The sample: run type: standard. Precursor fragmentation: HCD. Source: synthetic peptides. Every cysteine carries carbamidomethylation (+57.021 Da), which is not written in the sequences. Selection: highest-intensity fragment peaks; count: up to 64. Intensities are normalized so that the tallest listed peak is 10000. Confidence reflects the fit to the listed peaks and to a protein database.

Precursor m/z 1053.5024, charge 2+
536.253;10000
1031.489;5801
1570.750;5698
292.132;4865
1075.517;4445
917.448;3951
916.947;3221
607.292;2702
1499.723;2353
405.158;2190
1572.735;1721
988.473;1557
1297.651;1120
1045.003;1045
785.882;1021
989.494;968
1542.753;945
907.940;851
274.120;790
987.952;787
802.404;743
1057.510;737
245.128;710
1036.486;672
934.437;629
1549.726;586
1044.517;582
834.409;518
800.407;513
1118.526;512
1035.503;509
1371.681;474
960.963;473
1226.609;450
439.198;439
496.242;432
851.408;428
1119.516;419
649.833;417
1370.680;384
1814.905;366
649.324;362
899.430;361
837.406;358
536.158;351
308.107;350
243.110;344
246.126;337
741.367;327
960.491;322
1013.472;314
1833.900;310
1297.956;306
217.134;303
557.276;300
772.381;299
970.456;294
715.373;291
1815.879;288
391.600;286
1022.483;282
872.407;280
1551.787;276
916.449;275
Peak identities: 217.13 int(PF-28), 245.13 int(PF), 246.13 a2, 274.12 b2, 292.13 y2, 308.11 int(FC), 405.16 int(PFC), 439.20 y3, 496.24 int(PPTEA), 536.25 y4, 557.28 b5, 607.29 y5, 741.37 b14-18(2+), 785.88 b15(2+), 800.41 b7, 834.41 b16(2+), 899.43 b17-17(2+), 907.94 b17(2+), 916.95 y17(2+), 917.45 y17(2+) 13C, 934.44 y8, 960.49 a9, 987.95 b18(2+), 988.47 b9, 1013.47 y9-18, 1031.49 y9, 1044.52 p-18(2+), 1045.00 p-17(2+), 1057.51 b10-18, 1075.52 b10, 1118.53 y10, 1370.68 b13, 1371.68 b13 13C, 1499.72 b14, 1542.75 a15, 1549.73 y14, 1570.75 b15, 1814.91 b17, 1815.88 y17-17
Proposed peptides: {"WSPSVSRSTSPPTEAPFCL": 0.99}
Chemical formula: C93H140N24O30S
Calculated mass: 2104.9888 Da
Bonds covered: 12 of 18